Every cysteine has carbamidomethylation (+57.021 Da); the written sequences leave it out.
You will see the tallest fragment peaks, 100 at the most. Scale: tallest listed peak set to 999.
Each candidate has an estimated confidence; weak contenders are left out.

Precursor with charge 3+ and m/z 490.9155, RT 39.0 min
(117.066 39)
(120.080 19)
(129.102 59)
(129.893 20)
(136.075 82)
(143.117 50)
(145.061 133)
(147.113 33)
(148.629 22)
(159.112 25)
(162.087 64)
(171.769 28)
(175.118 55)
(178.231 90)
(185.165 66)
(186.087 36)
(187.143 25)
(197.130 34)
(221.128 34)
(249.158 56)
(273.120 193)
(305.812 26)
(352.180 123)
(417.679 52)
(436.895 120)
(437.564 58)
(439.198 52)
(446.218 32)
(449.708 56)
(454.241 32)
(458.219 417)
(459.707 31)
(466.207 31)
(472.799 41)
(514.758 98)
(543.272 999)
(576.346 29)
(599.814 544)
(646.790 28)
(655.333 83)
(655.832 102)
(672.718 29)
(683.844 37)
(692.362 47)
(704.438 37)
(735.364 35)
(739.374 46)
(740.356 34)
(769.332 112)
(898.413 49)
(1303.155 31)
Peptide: SGQLGLPDEENRR (0.99)
Calculated mass: 1469.7223 Da | Mass error: +1.6 ppm | Intensity explained: 66% | From protein: Secretogranin-2 (Scg2, Q03517) | Precursor neutral mass: 1469.725 Da | Order not fixed by the main ion series: P7-D8, E9-R12
Ion assignments: a2 (117.066) | b2 (145.061) | y1 (175.118) | int. GQ (186.087) | b3 (273.120) | y5^2+ (352.180) | y7-17^2+ (449.708) | y7^2+ (458.219) | y8^2+ (514.758) | y9^2+ (543.272) | y10^2+ (599.814) | y11-17^2+ (655.333) | y11-17^2+ M+1 (655.832) | y12-17^2+ (683.844) | y12^2+ (692.362) | y7-17 (898.413)

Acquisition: The origin of the sample is Mus musculus. The proteins had been digested by trypsin. Acquired on Orbitrap Fusion Lumos with HCD.